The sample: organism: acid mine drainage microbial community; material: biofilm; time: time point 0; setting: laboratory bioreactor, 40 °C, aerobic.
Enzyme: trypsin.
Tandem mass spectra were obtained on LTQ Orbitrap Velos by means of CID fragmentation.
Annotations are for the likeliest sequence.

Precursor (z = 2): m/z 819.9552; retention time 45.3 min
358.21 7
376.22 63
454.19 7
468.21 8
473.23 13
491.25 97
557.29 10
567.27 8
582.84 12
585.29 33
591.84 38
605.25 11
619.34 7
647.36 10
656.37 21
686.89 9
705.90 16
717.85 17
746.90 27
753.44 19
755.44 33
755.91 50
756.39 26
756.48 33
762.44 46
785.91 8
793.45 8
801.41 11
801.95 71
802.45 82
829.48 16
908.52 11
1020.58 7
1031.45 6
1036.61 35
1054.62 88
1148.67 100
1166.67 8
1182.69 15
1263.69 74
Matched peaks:
- 376.22: y4
- 491.25: y5
- 619.34: y6
- 829.48: y8
- 1054.62: y10
- 1182.69: y12
- 591.84: y12^2+
- 656.37: y13^2+
- 705.90: y14^2+
- 762.44: y15^2+
- 585.29: b6
- 1020.58: b10
- 1148.67: b11
- 1263.69: b12
- 746.90: b15^2+
- 358.21: y4-18
- 473.23: y5-18
- 1036.61: y10-18
- 582.84: y12-18^2+
- 647.36: y13-18^2+
- 753.44: y15-18^2+
- 567.27: b6-18
- 557.29: a6
Peptide: DLVEGAPKPLKN(deam)GATK - 0.99
Monoisotopic mass: 1637.8988 Da
Mass error: -1.8 ppm
Explained intensity: 66%